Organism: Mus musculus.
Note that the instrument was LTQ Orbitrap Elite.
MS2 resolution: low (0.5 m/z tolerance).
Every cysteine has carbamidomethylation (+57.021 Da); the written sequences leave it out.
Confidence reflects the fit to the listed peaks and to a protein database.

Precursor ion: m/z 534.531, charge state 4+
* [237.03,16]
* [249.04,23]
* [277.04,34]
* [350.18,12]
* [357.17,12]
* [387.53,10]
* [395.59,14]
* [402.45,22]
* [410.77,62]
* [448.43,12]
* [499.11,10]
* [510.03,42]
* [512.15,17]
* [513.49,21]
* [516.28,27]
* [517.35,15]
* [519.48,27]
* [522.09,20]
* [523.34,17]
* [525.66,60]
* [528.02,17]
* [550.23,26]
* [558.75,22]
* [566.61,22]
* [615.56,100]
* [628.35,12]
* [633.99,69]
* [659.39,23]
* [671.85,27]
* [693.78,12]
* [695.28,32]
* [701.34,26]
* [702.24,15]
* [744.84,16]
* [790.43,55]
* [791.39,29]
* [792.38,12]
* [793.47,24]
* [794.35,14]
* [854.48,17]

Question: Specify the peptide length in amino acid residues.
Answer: 19 residues in total.

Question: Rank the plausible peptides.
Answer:
1. VHLAEPSGDPAKECKEIVR: 0.99

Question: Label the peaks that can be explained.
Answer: [(516.28, "y4"), (615.56, "y10++"), (410.77, "y10+++"), (701.34, "y12++ +GD"), (744.84, "y13++ +S"), (793.47, "y14++ +P"), (633.99, "y17+++ +LAE"), (237.03, "b2 +VH"), (350.18, "b3 +L"), (550.23, "b5 +AE")]

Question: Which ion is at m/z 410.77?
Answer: m/z 410.77, ion y10+++, the last 10 residues (PAKECKEIVR), charge 3+.